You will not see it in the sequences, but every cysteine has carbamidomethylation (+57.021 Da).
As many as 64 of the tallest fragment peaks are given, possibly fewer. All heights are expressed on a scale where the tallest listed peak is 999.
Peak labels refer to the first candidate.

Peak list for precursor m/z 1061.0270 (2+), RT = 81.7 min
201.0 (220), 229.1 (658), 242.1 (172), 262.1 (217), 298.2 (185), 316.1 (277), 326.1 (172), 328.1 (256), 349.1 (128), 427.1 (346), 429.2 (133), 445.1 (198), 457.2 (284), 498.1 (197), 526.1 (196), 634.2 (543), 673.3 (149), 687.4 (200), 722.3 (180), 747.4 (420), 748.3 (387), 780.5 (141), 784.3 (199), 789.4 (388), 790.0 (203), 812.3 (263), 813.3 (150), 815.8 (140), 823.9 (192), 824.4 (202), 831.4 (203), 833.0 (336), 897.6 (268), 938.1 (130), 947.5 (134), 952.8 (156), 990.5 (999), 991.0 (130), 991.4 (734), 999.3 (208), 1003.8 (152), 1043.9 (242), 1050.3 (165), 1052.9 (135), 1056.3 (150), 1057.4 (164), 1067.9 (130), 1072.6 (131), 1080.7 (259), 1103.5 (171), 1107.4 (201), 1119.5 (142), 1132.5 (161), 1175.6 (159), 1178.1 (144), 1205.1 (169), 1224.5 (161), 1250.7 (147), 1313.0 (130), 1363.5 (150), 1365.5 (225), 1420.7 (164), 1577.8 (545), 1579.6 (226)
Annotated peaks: {"201.0": "a2+", "229.1": "b2+", "262.1": "y2+", "328.1": "b3+", "349.1": "y3+", "429.2": "a4+", "445.1": "y4-NH3+", "457.2": "b4+", "526.1": "b5-H2O+", "634.2": "y6+", "747.4": "y7+", "789.4": "y15++", "833.0": "y16++", "897.6": "y17++", "938.1": "y18-H2O++", "990.5": "y10+", "1103.5": "y11+ or a10+", "1250.7": "y12+", "1365.5": "y13+", "1577.8": "y15+"}
Candidate: VEVESPDDFLGSVIGDLSSR
Estimated probability: 99%
Modified residues: none
Formula: C91H145N23O35
Theoretical neutral mass: 2120.0273 Da
Matched intensity: 43%
Stretches of unproven order: V1-E2, P6-D7, F9-L10, G11-V13, G15-L17, S19-R20

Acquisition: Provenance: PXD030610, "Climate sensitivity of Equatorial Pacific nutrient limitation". 100–120 l seawater filtered on 3 µm and 0.2 µm filters; SDS/HEPES extraction, magnetic bead (SP3) cleanup, trypsin digestion; C18 nanoLC, 100-min gradient, Orbitrap Fusion DDA with ion-trap MS/MS; label-free spectral counting. Sample details: organism: marine plankton community; material: filtered near-surface seawater particles. The digesting enzyme was trypsin. Which instrument? Orbitrap Fusion. The fragment scans are low resolution (about ±0.5 m/z).